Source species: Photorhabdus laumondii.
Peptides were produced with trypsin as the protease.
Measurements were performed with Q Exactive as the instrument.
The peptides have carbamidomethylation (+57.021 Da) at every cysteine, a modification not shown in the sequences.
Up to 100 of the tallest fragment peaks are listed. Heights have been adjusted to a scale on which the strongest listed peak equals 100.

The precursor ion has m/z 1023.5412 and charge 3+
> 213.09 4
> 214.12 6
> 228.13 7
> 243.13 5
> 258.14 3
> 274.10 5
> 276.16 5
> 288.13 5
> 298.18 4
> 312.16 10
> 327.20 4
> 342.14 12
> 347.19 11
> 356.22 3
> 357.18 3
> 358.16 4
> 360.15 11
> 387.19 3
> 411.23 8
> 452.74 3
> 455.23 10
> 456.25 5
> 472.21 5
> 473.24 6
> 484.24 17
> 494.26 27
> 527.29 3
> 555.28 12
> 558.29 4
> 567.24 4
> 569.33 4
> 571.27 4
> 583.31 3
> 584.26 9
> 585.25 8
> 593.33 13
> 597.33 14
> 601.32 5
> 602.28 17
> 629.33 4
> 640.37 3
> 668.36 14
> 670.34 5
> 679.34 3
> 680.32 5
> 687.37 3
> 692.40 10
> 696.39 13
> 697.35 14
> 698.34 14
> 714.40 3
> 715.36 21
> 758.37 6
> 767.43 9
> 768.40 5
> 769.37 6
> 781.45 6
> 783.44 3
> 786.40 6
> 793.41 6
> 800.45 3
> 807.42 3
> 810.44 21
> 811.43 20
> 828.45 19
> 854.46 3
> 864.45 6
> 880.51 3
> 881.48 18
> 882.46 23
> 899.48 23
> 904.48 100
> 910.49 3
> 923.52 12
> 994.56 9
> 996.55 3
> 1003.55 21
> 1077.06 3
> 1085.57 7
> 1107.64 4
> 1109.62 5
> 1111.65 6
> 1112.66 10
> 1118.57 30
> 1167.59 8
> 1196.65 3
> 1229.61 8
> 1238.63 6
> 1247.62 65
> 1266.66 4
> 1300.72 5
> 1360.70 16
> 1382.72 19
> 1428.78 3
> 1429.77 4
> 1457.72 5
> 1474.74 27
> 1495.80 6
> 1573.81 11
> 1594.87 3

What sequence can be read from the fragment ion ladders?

From precursor m/z 1023.5412 and charge 3+, the neutral mass comes to 3067.602 Da.

With water plus a proton (19.018) as the starting point, the y ladder from the C-terminus reads:
y2 276.16: +257.14 = tentatively E + K, or R + T, order unknown
y3 347.19: +71.03 = A
y4 494.26: +147.07 = F
y5 593.33: +99.07 = V
y6 692.40: +99.07 = V
y7 807.42: +115.02 = D
y8 904.48: +97.06 = P
y9 1003.55: +99.07 = V
y10 1118.57: +115.02 = D
y11 1247.62: +129.05 = E
y12 1360.70: +113.08 = L/I
y13 1474.74: +114.04 = N
y14 1573.81: +99.07 = V
MH+ minus the last y ion: 1494.80 = an unresolved gap

The b series goes from the N-terminus, and its starting value is a proton (1.007):
b ion 360.15: +359.14 = an unresolved gap
b ion 473.24: +113.09 = L/I
b ion 602.28: +129.04 = E
b ion 715.36: +113.08 = L/I
b ion 828.45: +113.09 = L/I
b ion 899.48: +71.03 = A
b ion 996.55: +97.07 = P
b ion 1109.62: +113.07 = L/I
b ion 1196.65: +87.03 = S
b ion 1382.72: +186.07 = tentatively W, or A + D, or E + G, order unknown
b ion 1495.80: +113.08 = L/I
b ion 1594.87: +99.07 = V

Result: [359.14]LELLAPLS[186.07]LVNLEDVPDVVFA[257.14], incomplete where a mass is shown. Each L may be isoleucine.

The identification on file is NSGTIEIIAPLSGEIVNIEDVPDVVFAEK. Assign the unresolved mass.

NSGT accounts for the 359.14 gap (calc. 359.144).
GE accounts for the 186.07 gap (calc. 186.064).
EK accounts for the 257.14 gap (calc. 257.138).
Its calculated mass is 3067.597 Da, and the precursor gives 3067.602.

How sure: 99%
Assignments:
276.16  y2
347.19  y3
494.26  y4
593.33  y5
692.40  y6
807.42  y7
904.48  y8
452.74  y8^2
1003.55  y9
1118.57  y10
1247.62  y11
1360.70  y12
1474.74  y13
1573.81  y14
1085.57  y20^2
360.15  b4
473.24  b5
602.28  b6
715.36  b7
828.45  b8
899.48  b9
996.55  b10
1109.62  b11
1196.65  b12
1382.72  b14
1495.80  b15
1594.87  b16
258.14  y2-H2O
1229.61  y11-H2O
1457.72  y13-NH3
1077.06  y20-NH3^2
342.14  b4-H2O
455.23  b5-H2O
584.26  b6-H2O
585.25  b6-NH3
697.35  b7-H2O
698.34  b7-NH3
810.44  b8-H2O
811.43  b8-NH3
881.48  b9-H2O
882.46  b9-NH3
687.37  a7
800.45  a8
213.09  internal-PD
214.12  internal-VN
228.13  internal-NI
243.13  internal-IE
274.10  internal-SGE
298.18  internal-PLS
312.16  internal-DVP
327.20  internal-IVN
356.22  internal-IEI
357.18  internal-NIE
358.16  internal-IED
387.19  internal-LSGE
411.23  internal-VPDV
456.25  internal-EIVN
472.21  internal-NIED
484.24  internal-PLSGE
558.29  internal-PDVVF
597.33  internal-PLSGEI
629.33  internal-PDVVFA